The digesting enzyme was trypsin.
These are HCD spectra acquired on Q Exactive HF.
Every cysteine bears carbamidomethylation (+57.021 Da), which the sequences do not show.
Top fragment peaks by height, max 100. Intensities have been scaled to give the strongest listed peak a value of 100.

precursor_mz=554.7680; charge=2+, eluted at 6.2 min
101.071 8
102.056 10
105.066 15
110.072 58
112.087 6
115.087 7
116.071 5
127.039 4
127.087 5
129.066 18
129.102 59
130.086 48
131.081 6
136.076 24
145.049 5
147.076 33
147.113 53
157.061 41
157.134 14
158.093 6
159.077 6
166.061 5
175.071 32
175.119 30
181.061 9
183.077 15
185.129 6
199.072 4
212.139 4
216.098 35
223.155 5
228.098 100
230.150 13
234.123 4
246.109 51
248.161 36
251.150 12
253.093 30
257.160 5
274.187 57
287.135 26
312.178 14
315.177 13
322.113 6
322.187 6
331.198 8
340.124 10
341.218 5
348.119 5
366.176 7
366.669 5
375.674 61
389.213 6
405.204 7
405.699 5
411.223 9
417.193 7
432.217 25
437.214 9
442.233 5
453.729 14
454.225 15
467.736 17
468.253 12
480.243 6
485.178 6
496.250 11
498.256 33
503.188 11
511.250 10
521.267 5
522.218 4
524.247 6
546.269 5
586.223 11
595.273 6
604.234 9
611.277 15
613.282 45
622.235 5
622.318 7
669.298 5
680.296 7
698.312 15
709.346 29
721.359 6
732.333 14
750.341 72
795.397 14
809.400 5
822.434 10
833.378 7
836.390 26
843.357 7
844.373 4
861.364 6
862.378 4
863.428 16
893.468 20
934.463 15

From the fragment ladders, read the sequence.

A precursor at m/z 554.7680 with charge 2+ means a neutral mass of 1107.521 Da.

y series (read from the C-terminus; start 19.018, water plus a proton):
y1 147.113: +128.095 = K
y2 248.161: +101.048 = T
y3 411.223: +163.062 = Y
y4 498.256: +87.033 = S
y5 613.282: +115.026 = D
y6 750.341: +137.059 = H
y7 863.428: +113.087 = L/I
y8 934.463: +71.035 = A
The gap from the last y ion to the whole peptide (MH+) is 174.07, which corresponds to a gap consistent with S + S

b series from the N-terminal end, starting value H+ (1.007):
b2 175.071: +174.064 = a gap consistent with S + S
b3 246.109: +71.038 = A
b5 496.250: +250.141 = a gap that could be H + L/I
b6 611.277: +115.027 = D
b7 698.312: +87.035 = S
The gap from the last b ion to the whole peptide (MH+, less water) is 392.21, which corresponds to residues not identified by this step

Combined: [gap 174.064]ALHDSYTK. These steps give only the mass of each gap. L is written for L/I.

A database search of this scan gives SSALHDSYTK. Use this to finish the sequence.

Gap 174.064 -> SS (174.064)
Peptide mass: 1107.520 Da (calculated).

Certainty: secure, 99%
Peaks accounted for:
* 110.072 = imm H
* 129.102 = y1-H2O
* 130.086 = y1-NH3
* 131.081 = int. SA-CO
* 136.076 = imm Y
* 147.076 = a2
* 147.113 = y1
* 157.061 = b2-H2O
* 157.134 = int. AL-CO
* 159.077 = int. SA
* 175.071 = b2
* 185.129 = int. AL
* 223.155 = int. LH-CO
* 228.098 = b3-H2O
* 230.150 = y2-H2O
* 246.109 = b3
* 248.161 = y2
* 251.150 = int. LH
* 253.093 = int. HD
* 322.113 = int. HDS-H2O
* 322.187 = int. ALH
* 340.124 = int. HDS
* 366.176 = int. LHD
* 366.669 = y6-H2O++
* 375.674 = y6++
* 411.223 = y3
* 432.217 = y7++
* 437.214 = int. ALHD
* 467.736 = y8++
* 468.253 = a5
* 480.243 = y4-H2O
* 496.250 = b5
* 498.256 = y4
* 503.188 = int. HDSY
* 511.250 = y9++
* 595.273 = y5-H2O
* 611.277 = b6
* 613.282 = y5
* 680.296 = b7-H2O
* 698.312 = b7
* 732.333 = y6-H2O
* 750.341 = y6
* 843.357 = b8-H2O
* 863.428 = y7
* 934.463 = y8
Likely also present: SQAISTSTGTR, charge 2, m/z 554.78; its peaks: y1 175.119, b2 216.098, b3 287.135, y5 521.267, y6 622.318, y7 709.346, y8 822.434, y9 893.468